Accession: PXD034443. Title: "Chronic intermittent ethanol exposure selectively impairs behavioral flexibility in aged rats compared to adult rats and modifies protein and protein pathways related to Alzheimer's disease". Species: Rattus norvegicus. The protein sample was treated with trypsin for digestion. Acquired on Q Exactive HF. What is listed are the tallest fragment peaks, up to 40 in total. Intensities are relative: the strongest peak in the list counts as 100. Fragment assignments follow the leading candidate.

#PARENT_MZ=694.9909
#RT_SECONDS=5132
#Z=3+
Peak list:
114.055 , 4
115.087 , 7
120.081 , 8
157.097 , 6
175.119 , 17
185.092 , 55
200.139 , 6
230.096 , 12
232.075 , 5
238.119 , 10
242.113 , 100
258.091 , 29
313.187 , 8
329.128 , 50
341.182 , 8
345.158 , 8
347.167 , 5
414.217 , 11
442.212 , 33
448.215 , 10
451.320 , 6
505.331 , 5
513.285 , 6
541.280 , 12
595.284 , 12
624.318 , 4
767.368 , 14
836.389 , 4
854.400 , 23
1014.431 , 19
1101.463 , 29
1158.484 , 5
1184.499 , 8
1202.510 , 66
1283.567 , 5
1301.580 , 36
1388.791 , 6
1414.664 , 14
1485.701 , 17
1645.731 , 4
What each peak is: [(175.119, "y1"), (347.167, "y3"), (448.215, "y4"), (595.284, "y5"), (767.368, "y7"), (854.400, "y8"), (1014.431, "y9"), (1101.463, "y10"), (1202.510, "y11"), (1301.580, "y12"), (1414.664, "y13"), (1485.701, "y14"), (1645.731, "y15"), (114.055, "b1"), (185.092, "b2"), (242.113, "b3"), (341.182, "b4"), (836.389, "y8-H2O"), (1184.499, "y11-H2O"), (1283.567, "y12-H2O"), (157.097, "a2"), (313.187, "a4"), (230.096, "int. PC(cam)-CO"), (232.075, "int. C(cam)A"), (258.091, "int. PC(cam)"), (329.128, "int. PC(cam)A"), (345.158, "int. C(cam)AL"), (442.212, "int. PC(cam)AL"), (541.280, "int. PC(cam)ALV"), (120.081, "F immonium")]
Putative peptide: (ac)-AAGVPC(cam)ALVTSC(cam)SATFTGDR
ID confidence: 99%
Competing matches: none
Mods: acetylation on the N-terminus, carbamidomethylation on C6 and carbamidomethylation on C12
Molecular formula: C86H139N25O31S2
Monoisotopic mass: 2081.9510 Da
Error: -0.1 ppm
Explained intensity: 90%
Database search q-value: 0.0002
Protein match: Alpha- and gamma-adaptin-binding protein p34 (Aagab, Q9R0Z7)
Location: 2-21
Protein's organism: Rattus norvegicus
Observed mass: 2081.951 Da
Order taken from the database: A14-T15, G18-D19